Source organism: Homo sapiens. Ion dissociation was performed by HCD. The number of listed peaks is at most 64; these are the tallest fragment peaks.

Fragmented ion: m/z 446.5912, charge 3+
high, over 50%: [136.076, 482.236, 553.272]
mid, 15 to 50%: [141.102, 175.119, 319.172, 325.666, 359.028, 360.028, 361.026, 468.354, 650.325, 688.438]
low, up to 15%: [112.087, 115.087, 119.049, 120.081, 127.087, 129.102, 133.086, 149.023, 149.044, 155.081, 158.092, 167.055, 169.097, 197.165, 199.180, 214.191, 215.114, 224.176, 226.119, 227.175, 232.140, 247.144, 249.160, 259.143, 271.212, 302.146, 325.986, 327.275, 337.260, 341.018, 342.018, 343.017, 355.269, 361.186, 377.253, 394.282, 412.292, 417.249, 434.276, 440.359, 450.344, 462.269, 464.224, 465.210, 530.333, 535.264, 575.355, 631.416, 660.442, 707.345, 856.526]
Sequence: KIIIYGPAYSGR (99%)
Elemental formula: C63H100N16O16
Explained intensity: 73%
From protein: Pregnancy-specific beta-1-glycoprotein 9 (PSG9, Q00887)
Taxon: Homo sapiens
Residues whose order the peaks leave open: K1-I3
Matched peaks:
112.087,immonium R-NH3
127.087,GP-CO internal
136.076,immonium Y
141.102,PA-CO internal
155.081,GP internal
158.092,y1-NH3
169.097,PA internal
175.119,y1
199.180,II-CO internal
214.191,a2
215.114,y2-NH3
224.176,b2-H2O
226.119,GPA internal
227.175,II internal
232.140,y2
302.146,y3-NH3
319.172,y3
325.666,y6(2+)
327.275,a3
337.260,b3-H2O
355.269,b3
440.359,a4
450.344,b4-H2O
464.224,y4-H2O
465.210,y4-NH3
468.354,b4
482.236,y4
535.264,y5-H2O
553.272,y5
631.416,b5
650.325,y6
660.442,a6
688.438,b6
707.345,y7
856.526,b8